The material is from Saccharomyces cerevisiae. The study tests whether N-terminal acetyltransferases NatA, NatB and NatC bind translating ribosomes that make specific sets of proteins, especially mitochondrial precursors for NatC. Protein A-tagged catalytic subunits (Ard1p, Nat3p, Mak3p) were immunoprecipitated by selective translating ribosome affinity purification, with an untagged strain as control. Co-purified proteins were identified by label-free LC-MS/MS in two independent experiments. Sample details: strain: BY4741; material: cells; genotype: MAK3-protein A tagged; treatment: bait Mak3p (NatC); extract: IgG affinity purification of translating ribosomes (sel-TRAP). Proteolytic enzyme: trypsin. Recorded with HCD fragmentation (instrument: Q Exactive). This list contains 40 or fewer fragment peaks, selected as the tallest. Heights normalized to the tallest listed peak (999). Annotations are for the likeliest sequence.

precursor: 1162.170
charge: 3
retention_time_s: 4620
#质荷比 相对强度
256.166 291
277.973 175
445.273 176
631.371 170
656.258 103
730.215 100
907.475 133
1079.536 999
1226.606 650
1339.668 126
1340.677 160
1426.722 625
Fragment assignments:
445.273: y4+
631.371: y6+ +SV
907.475: y8+ +FE
1079.536: y10+ +GD
1226.606: y11+ +F
1339.668: y12+ +L
1426.722: y13+ +S
656.258: b6-NH3+
1340.677: y12+ isotope
Sequence: EVNENSYDEDMDDTTSNVSLFGDFESVNLAK
Estimated confidence: weak
Next best: none
Precursor neutral mass: 3483.488 Da